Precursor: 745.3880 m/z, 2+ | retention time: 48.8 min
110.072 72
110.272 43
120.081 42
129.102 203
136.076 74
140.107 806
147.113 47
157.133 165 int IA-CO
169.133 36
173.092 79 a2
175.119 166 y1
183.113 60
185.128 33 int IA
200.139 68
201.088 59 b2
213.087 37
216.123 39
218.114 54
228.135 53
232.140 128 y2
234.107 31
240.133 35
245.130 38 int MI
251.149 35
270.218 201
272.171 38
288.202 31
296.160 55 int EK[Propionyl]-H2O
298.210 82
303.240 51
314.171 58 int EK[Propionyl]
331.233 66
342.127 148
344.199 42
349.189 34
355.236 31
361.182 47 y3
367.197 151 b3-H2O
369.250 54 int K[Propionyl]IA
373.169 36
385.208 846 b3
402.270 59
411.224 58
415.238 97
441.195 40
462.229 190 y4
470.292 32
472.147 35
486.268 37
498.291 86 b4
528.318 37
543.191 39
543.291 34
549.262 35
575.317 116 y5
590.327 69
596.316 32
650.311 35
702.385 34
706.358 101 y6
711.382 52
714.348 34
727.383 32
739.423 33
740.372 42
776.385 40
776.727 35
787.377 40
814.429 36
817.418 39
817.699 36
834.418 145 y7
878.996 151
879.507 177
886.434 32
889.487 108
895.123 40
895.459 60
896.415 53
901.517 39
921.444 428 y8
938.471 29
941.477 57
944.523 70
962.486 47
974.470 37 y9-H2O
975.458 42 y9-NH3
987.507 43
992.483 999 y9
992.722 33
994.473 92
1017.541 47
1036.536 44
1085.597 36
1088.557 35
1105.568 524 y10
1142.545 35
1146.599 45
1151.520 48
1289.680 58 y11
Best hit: AEK[Propionyl]IASQMITEGR
Probability correct: 0.90
Not ruled out: none close
Modified residues: propionylation on K3
Monoisotopic mass: 1488.7606 Da
Error: +0.5 ppm
Cleavages seen: 11 of 12
Source protein: COP9 signalosome complex subunit 4 (COPS4, Q9BT78)
Location: 335-347
Observed mass: 1488.761 Da
Residues whose order the peaks leave open: A1-E2

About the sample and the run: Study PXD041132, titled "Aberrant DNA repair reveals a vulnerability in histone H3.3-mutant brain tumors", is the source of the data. The material is from Homo sapiens. The study asks how pediatric glioma histone H3.3 mutations (K27M, G34R, G34V) affect histone modifications alongside aberrant DNA repair. U2OS cells expressing SNAP-tagged wild-type or mutant H3.3 were extracted, and histone bands were profiled for post-translational modifications by label-free LC-MS/MS, with solvent blanks included. Digested with trypsin. Setup: Q Exactive HF, HCD.